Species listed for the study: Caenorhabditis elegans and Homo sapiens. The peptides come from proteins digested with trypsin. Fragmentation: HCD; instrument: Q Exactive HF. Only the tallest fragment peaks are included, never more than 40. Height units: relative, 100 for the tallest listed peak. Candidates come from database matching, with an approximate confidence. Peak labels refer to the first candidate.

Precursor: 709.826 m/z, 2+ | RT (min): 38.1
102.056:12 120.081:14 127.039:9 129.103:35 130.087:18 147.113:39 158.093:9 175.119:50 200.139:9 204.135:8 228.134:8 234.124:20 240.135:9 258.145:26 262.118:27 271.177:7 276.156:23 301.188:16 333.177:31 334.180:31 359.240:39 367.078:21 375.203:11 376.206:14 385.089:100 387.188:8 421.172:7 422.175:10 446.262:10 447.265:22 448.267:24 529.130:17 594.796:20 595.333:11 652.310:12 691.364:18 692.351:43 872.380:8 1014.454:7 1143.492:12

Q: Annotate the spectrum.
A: 147.113 (y1); 129.103 (y1-H2O); 258.145 (y2-H2O); 276.156 (y2); 594.796 (y11++); 130.087 (y1-NH3); 652.310 (y12++); 1143.492 (b11); 102.056 (immonium E); 387.188 (y3-H2O); 872.380 (b8); 1014.454 (b10)

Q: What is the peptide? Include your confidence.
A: DN[+0.9840]ALDRADAAEEK (0.98)

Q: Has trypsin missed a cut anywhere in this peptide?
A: Uncut after R6; total 1.

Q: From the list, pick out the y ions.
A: y1, y2, y11 and y12.